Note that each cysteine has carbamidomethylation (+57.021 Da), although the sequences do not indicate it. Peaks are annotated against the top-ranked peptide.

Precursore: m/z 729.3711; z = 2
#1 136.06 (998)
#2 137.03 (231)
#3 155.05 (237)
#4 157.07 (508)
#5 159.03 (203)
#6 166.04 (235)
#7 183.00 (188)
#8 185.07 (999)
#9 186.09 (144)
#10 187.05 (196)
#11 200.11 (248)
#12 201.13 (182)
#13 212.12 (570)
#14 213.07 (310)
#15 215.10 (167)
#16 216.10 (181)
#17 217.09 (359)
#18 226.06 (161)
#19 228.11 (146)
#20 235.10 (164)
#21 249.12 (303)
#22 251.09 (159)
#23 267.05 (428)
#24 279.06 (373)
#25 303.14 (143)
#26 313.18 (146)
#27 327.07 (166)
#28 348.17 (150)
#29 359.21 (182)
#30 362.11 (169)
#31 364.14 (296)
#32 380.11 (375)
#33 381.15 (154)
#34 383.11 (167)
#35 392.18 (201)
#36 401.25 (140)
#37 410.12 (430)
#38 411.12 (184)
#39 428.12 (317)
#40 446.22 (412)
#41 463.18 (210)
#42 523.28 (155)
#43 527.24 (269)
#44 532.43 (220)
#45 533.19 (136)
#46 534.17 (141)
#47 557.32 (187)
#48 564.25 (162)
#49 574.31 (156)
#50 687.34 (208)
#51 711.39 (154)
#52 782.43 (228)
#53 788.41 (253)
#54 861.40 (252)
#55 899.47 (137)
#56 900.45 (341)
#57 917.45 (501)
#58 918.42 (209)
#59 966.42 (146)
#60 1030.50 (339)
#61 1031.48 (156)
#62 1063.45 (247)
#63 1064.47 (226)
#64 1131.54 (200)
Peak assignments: [(155.05, "y(1)"), (185.07, "a(2)"), (212.12, "y(2)"), (327.07, "b(3)"), (359.21, "y(3)"), (410.12, "b(4)-H2O"), (428.12, "b(4)"), (446.22, "y(4)"), (523.28, "b(5)-H2O"), (557.32, "y(5)-NH3 or y(10)-H2O²⁺"), (574.31, "y(5)"), (687.34, "y(6)"), (788.41, "y(7)"), (899.47, "y(8)-H2O"), (900.45, "y(8)-NH3"), (917.45, "y(8)"), (918.42, "y(8) M+1"), (1030.50, "y(9)"), (1031.48, "y(9) M+1"), (1131.54, "y(10)")]
First choice: DPNTIETLQSFGK(+8.01)
Conf.: 99%
Modifications: a heavy SILAC label on K13 | Chemical formula: C57[13C]6H100N14[15N]2O23 | Error: -0.9 ppm | Bond coverage: 10 of 12 | Species: Homo sapiens | Order not fixed by the main ion series: D1-N3

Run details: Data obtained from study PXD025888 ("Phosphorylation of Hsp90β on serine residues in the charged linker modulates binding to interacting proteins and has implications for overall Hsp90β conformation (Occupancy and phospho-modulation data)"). Species of origin: Homo sapiens. Instrument of acquisition: Orbitrap Fusion. Low-resolution MS/MS; allow 0.5 m/z on fragment masses.